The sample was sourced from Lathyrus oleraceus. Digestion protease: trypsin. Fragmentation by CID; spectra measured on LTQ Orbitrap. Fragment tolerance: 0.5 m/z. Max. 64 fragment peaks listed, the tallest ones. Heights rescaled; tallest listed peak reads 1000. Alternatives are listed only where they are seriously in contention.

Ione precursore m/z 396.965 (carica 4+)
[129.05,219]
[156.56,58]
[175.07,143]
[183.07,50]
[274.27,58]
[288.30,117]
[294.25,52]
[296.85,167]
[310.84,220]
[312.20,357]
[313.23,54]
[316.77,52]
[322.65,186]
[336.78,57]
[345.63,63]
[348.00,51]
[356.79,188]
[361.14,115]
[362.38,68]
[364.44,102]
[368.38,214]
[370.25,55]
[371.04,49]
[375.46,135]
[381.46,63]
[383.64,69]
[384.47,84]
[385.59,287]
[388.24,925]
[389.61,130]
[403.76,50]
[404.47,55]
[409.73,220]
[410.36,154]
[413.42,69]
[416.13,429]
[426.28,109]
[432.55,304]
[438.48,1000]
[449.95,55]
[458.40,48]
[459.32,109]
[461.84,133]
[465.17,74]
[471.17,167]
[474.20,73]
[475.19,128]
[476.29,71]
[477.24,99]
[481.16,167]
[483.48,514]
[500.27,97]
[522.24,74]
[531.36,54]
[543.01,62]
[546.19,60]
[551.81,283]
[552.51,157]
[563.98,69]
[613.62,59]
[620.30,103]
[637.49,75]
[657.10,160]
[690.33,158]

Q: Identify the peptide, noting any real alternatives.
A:
1) SGKPLHFKGSSFHR | 99%

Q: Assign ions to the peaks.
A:
- y1, 175.07
- b6++, 310.84
- y2, 312.20
- y8+++, 322.65
- y9+++, 368.38
- b4, 370.25
- b7++, 384.47
- y7++, 409.73
- y11+++, 438.48
- y3, 459.32
- b13+++, 471.17
- b9++, 477.24
- y12+++, 481.16
- y8++, 483.48
- y13+++, 500.27
- y4, 546.19
- y9++, 551.81
- b11++, 563.98
- b6, 620.30
- b12++, 637.49
- y11++, 657.10
- y6, 690.33

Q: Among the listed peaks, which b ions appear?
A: b4, b6, b7, b9, b11, b12 and b13.

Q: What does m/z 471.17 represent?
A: The m/z 471.17 peak is b13+++, meaning the first 13 residues (SGKPLHFKGSSFH), charge 3+.

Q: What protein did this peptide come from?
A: Peptidyl-prolyl cis-trans isomerase (KIW84_074055, A0A9D4VQB0, Pisum sativum), residues 49 to 62.

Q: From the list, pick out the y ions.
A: y1, y2, y3, y4, y6, y7, y8, y9, y11, y12 and y13.